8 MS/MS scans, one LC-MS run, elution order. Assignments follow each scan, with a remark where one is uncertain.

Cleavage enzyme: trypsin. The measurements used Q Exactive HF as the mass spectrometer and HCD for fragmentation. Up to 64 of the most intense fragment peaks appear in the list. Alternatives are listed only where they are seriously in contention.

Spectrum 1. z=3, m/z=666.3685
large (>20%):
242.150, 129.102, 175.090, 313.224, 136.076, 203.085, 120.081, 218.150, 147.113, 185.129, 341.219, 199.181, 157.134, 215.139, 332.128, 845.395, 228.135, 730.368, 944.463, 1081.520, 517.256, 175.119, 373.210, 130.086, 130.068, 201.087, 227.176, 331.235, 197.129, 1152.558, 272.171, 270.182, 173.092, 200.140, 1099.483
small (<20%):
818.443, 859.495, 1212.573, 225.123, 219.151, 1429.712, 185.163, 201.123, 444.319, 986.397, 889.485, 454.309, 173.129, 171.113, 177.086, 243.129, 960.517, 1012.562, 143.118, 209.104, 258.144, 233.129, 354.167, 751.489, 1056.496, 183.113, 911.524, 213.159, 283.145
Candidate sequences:
  IAGVILGN(deam)GSTTC(cam)HAVIIAK as its M+1 isotope (prob. 0.90)
Neutral mass: 1996.084 Da (M+1 peak)
What each peak is:
* 147.113 = y1
* 218.150 = y2
* 331.235 = y3
* 444.319 = y4
* 751.489 = y7
* 1012.562 = y9
* 1429.712 = y14
* 185.129 = b2
* 242.150 = b3
* 341.219 = b4
* 129.102 = y1-H2O
* 130.086 = y1-NH3
* 200.140 = y2-H2O
* 201.123 = y2-NH3
* 313.224 = y3-H2O
* 157.134 = a2
* 228.135 = int AGV
* 270.182 = int GVI

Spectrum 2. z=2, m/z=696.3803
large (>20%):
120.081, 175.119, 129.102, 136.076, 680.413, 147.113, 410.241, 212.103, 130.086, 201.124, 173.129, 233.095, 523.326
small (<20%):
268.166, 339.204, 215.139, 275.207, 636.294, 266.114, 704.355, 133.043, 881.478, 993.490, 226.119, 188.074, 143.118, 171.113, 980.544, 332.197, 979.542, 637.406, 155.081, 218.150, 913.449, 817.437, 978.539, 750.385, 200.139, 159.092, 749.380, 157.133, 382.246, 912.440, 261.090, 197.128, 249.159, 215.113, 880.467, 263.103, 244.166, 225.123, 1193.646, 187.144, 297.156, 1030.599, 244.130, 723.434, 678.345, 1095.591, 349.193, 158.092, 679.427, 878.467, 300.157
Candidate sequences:
  LSPNVTDITVMAK as its M+3 isotope (prob. 0.80)
Neutral mass: 1390.746 Da (M+3 peak)
What each peak is:
* 147.113 = y1
* 218.150 = y2
* 349.193 = y3
* 878.467 = y8
* 201.124 = b2
* 129.102 = y1-H2O
* 130.086 = y1-NH3
* 200.139 = y2-H2O
* 173.129 = a2

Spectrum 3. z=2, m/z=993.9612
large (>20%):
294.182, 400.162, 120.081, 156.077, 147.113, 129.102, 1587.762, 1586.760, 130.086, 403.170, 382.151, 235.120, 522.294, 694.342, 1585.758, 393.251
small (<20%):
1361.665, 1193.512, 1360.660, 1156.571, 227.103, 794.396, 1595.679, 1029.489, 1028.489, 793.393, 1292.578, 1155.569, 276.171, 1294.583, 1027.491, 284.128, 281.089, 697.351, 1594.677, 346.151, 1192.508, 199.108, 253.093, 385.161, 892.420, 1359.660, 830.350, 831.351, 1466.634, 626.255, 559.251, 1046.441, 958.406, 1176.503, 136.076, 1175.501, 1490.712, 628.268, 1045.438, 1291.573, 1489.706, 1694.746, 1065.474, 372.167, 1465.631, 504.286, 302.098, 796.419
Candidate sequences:
  FDHPEGFGASFVGDQ(deam)VFK as its M+2 isotope (prob. 0.90)
Neutral mass: 1985.908 Da (M+2 peak)
What each peak is:
* 147.113 = y1
* 294.182 = y2
* 393.251 = y3
* 522.294 = y4
* 694.342 = y6
* 1155.569 = y11
* 1359.660 = y13
* 1585.758 = y15
* 400.162 = b3
* 626.255 = b5
* 830.350 = b7
* 958.406 = b9
* 1045.438 = b10
* 1192.508 = b11
* 1291.573 = b12
* 129.102 = y1-H2O
* 130.086 = y1-NH3
* 276.171 = y2-H2O
* 382.151 = b3-H2O
* 372.167 = a3
* 199.108 = int PE-CO
* 227.103 = int PE
* 235.120 = int HP
* 253.093 = int DH
* 302.098 = int GDQ(deam)
* 559.251 = int PEGFGA
* 120.081 = Imm-F
* 831.351 = b7 isotope
* 1046.441 = b10 isotope
* 1156.571 = y11 isotope
* 1193.512 = b11 isotope
* 1292.578 = b12 isotope
* 1360.660 = y13 isotope
* 1361.665 = y13 2nd isotope
* 1586.760 = y15 isotope
* 1587.762 = y15 2nd isotope

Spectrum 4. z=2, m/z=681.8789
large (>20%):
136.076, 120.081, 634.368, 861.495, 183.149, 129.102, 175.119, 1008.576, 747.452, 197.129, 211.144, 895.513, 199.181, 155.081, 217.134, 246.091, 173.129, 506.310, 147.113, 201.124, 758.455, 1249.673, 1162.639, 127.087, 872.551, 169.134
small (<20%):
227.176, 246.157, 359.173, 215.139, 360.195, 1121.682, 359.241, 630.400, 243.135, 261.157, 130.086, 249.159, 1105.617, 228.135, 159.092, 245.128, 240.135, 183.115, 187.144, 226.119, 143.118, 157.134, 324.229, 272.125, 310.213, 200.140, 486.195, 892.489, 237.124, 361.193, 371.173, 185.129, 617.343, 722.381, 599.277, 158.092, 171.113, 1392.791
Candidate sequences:
  ISGPFNIQFLAR (prob. 0.99)
Error: -1.7 ppm
Neutral mass: 1361.743 Da
What each peak is:
* 175.119 = y1
* 246.157 = y2
* 359.241 = y3
* 506.310 = y4
* 634.368 = y5
* 747.452 = y6
* 861.495 = y7
* 1105.617 = y9
* 1162.639 = y10
* 1249.673 = y11
* 201.124 = b2
* 158.092 = y1-NH3
* 617.343 = y5-NH3
* 183.115 = b2-H2O
* 240.135 = b3-H2O
* 173.129 = a2
* 359.173 = int PFN
* 120.081 = Imm-F

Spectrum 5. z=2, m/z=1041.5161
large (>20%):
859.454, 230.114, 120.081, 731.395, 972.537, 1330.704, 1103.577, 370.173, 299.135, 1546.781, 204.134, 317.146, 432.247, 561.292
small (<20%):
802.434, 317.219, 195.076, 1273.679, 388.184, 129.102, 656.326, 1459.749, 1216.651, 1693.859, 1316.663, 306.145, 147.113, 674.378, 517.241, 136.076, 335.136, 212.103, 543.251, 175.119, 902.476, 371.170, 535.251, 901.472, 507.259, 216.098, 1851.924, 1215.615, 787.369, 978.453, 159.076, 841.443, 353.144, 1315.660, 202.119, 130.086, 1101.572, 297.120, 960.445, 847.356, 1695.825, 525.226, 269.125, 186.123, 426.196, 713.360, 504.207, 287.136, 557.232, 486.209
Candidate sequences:
  TQSAFSEGGLMIGAGLEDLGK as its M+1 isotope (prob. 0.99)
Neutral mass: 2081.018 Da (M+1 peak)
What each peak is:
* 147.113 = y1
* 204.134 = y2
* 317.219 = y3
* 432.247 = y4
* 561.292 = y5
* 674.378 = y6
* 731.395 = y7
* 802.434 = y8
* 859.454 = y9
* 972.537 = y10
* 1103.577 = y11
* 1216.651 = y12
* 1273.679 = y13
* 1330.704 = y14
* 1459.749 = y15
* 1546.781 = y16
* 1693.859 = y17
* 1851.924 = y19
* 230.114 = b2
* 317.146 = b3
* 388.184 = b4
* 535.251 = b5
* 978.453 = b10
* 129.102 = y1-H2O
* 130.086 = y1-NH3
* 186.123 = y2-H2O
* 841.443 = y9-H2O
* 212.103 = b2-H2O
* 299.135 = b3-H2O
* 370.173 = b4-H2O
* 517.241 = b5-H2O
* 847.356 = b9-H2O
* 960.445 = b10-H2O
* 202.119 = a2
* 507.259 = a5
* 159.076 = int SA
* 216.098 = int QS
* 269.125 = int QSA-H2O
* 287.136 = int QSA
* 306.145 = int SAF
* 120.081 = Imm-F

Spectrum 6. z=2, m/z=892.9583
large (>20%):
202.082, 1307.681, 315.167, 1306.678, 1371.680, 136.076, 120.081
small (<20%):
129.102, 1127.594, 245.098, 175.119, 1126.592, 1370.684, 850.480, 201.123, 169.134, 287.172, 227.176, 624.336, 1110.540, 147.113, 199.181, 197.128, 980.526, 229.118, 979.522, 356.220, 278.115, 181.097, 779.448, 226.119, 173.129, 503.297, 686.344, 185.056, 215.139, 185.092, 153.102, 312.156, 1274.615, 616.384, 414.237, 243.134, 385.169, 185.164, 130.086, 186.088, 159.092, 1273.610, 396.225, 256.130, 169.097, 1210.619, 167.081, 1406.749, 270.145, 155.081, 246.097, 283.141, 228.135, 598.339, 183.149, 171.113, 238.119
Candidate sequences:
  SNIVPM(ox)FEAYITNLR as its M+1 isotope (prob. 0.99)
Neutral mass: 1783.902 Da (M+1 peak)
What each peak is:
* 175.119 = y1
* 503.297 = y4
* 616.384 = y5
* 779.448 = y6
* 850.480 = y7
* 979.522 = y8
* 1126.592 = y9
* 1273.610 = y10
* 1370.684 = y11
* 202.082 = b2
* 315.167 = b3
* 414.237 = b4
* 1306.678 = y11-CH4SO
* 185.056 = b2-NH3
* 396.225 = b4-H2O
* 287.172 = a3
* 169.134 = int VP-CO
* 197.128 = int VP
* 215.139 = int IT
* 228.135 = int NI
* 245.098 = int PM(ox)
* 120.081 = Imm-F
* 136.076 = Imm-Y
* 980.526 = y8 isotope
* 1127.594 = y9 isotope
* 1274.615 = y10 isotope
* 1307.681 = y11-CH4SO isotope
* 1371.680 = y11 isotope

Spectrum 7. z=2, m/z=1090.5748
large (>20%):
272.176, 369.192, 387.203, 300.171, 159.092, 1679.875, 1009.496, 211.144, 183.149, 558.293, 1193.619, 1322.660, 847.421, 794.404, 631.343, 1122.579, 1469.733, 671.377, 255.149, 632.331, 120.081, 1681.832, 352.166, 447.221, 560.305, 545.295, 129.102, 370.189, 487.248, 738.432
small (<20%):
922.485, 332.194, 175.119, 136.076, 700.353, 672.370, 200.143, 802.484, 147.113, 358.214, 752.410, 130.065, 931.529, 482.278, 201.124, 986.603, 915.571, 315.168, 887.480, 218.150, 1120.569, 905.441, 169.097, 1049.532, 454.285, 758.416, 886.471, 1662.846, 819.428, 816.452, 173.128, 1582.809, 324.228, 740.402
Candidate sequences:
  WLSLPLFEAISQYALDNAK as its M+1 isotope (prob. 0.99)
Neutral mass: 2179.135 Da (M+1 peak)
What each peak is:
* 147.113 = y1
* 218.150 = y2
* 332.194 = y3
* 447.221 = y4
* 560.305 = y5
* 631.343 = y6
* 794.404 = y7
* 1009.496 = y9
* 1122.579 = y10
* 1193.619 = y11
* 1322.660 = y12
* 1469.733 = y13
* 1582.809 = y14
* 1679.875 = y15
* 300.171 = b2
* 387.203 = b3
* 129.102 = y1-H2O
* 201.124 = y2-NH3
* 315.168 = y3-NH3
* 905.441 = y8-NH3
* 1662.846 = y15-NH3
* 369.192 = b3-H2O
* 482.278 = b4-H2O
* 272.176 = a2
* 183.149 = int LP-CO
* 211.144 = int LP
* 324.228 = int LPL
* 358.214 = int PLF
* 558.293 = int PLFEA
* 671.377 = int PLFEAI
* 120.081 = Imm-F
* 136.076 = Imm-Y
* 159.092 = Imm-W

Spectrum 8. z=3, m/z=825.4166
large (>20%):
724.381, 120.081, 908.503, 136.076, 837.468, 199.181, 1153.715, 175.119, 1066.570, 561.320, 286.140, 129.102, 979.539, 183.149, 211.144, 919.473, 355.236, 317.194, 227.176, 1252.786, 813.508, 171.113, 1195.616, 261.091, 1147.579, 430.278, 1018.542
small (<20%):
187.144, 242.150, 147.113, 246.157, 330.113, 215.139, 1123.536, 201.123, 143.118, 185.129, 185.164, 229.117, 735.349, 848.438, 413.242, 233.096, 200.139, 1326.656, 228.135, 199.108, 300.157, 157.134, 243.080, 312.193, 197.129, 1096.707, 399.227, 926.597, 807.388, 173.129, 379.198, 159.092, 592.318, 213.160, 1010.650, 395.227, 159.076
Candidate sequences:
  LIQYGC(cam)LAVEMESAALYMLAAR as its M+1 isotope (prob. 0.99)
Neutral mass: 2473.228 Da (M+1 peak)
What each peak is:
* 175.119 = y1
* 246.157 = y2
* 317.194 = y3
* 430.278 = y4
* 561.320 = y5
* 724.381 = y6
* 837.468 = y7
* 908.503 = y8
* 979.539 = y9
* 1066.570 = y10
* 1195.616 = y11
* 1326.656 = y12
* 227.176 = b2
* 355.236 = b3
* 735.349 = b6
* 848.438 = b7
* 919.473 = b8
* 1018.542 = b9
* 1147.579 = b10
* 199.181 = a2
* 143.118 = int AV-CO
* 157.134 = int LA-CO
* 159.076 = int SA
* 171.113 = int AV
* 185.129 = int LA
* 201.123 = int VE-CO
* 229.117 = int VE
* 233.096 = int EM-CO
* 242.150 = int IQ
* 243.080 = int EM-H2O
* 261.091 = int EM
* 300.157 = int AVE
* 413.242 = int LAVE
* 136.076 = Imm-Y